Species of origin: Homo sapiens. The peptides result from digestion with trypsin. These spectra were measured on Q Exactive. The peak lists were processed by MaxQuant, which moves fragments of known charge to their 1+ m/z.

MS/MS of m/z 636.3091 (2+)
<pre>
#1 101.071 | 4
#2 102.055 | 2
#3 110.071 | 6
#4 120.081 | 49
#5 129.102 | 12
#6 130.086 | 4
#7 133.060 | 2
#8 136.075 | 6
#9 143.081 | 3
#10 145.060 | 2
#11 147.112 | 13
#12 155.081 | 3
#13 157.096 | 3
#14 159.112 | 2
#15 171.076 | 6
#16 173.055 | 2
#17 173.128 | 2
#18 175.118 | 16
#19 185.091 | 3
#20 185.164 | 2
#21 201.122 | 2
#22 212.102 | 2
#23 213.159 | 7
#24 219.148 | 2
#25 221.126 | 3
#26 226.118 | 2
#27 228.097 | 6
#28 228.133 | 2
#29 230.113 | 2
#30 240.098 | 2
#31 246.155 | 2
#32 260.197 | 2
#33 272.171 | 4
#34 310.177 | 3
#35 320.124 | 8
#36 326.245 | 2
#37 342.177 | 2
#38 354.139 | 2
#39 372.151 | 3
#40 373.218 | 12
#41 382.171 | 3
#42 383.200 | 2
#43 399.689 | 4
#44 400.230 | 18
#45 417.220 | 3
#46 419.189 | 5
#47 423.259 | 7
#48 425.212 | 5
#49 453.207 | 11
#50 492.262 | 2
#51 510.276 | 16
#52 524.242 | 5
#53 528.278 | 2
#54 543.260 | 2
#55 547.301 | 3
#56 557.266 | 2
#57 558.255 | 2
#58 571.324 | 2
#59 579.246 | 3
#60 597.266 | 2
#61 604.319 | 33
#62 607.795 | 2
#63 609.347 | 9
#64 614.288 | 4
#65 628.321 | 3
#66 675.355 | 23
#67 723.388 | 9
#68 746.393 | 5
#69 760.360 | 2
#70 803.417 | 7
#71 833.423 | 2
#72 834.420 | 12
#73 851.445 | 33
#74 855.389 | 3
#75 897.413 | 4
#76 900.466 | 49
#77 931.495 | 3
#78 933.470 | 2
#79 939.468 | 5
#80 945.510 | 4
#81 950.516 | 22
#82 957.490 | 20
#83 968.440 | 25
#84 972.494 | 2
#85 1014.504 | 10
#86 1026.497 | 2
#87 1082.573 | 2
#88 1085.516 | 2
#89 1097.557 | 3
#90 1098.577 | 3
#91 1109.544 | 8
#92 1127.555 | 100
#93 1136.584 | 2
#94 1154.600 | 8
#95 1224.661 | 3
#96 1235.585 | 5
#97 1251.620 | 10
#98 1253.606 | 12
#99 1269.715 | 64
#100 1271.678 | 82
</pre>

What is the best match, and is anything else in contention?
GSP[Oxidation]GGPGAAGFPGAR, good, 90%

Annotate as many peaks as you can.
mz,ion
120.081,imm F
145.060,b2
175.118,y1
212.102,GGP internal
226.118,PGA internal
228.097,P[Oxidation]GG internal
230.113,a3
240.098,b3-H2O
246.155,y2
354.139,b5-H2O
372.151,b5
382.171,P[Oxidation]GGPG internal
383.200,y4-NH3
400.230,y4
453.207,P[Oxidation]GGPGA internal
547.301,y5
579.246,b8-H2O
597.266,b8
604.319,y6
607.795,y14 2+
675.355,y7
746.393,y8
803.417,y9
900.466,y10
957.490,y11
1014.504,y12
1127.555,y13

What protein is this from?
Collagen alpha-1(III) chain (COL3A1, P02461), residues 864 to 878.

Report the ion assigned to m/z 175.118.
The identity of the m/z 175.118 peak is y1: the last residue (R), charge 1+.

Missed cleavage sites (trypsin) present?
None were missed.

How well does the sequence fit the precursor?
That is an error of -1.4 ppm, since the calculated m/z is 636.3100.